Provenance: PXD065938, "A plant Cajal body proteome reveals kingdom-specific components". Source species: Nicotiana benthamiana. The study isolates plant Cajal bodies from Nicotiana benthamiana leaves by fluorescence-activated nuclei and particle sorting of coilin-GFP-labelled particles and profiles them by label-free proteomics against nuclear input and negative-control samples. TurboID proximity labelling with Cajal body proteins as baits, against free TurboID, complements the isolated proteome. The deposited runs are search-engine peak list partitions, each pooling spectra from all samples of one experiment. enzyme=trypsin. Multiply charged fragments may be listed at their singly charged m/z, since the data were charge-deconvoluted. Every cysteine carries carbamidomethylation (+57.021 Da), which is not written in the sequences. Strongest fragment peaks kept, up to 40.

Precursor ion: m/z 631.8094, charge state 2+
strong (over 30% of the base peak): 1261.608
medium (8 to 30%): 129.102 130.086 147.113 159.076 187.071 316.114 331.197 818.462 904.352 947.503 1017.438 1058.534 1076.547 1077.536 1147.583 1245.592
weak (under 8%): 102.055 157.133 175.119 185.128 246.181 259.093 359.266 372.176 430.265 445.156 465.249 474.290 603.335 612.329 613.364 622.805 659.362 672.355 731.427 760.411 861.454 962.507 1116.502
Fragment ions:
147.11 y1 +K
246.18 y2 +V
359.27 y3 +L
474.29 y4 +D
603.34 y5 +E
731.43 y6 +K
818.46 y7 +S
947.50 y8 +E
1076.55 y9 +E
1147.58 y10 +A
187.07 b2 +DA
316.11 b3 +E
445.16 b4 +E
904.35 b8
1017.44 b9 +L
1116.50 b10 +V
129.10 y1-H2O
130.09 y1-NH3
465.25 y8-H2O++
1058.53 y9-H2O
159.08 a2
622.81 precursor-H2O++
259.09 int(EE)
102.06 immonium E
Match: DAEESKEDLVK
Estimated probability: 99%
Mods: none; Theoretical neutral mass: 1261.6038 Da; Explained intensity: 57%; Bonds covered: 10 of 10; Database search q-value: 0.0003; Observed mass: 1261.604 Da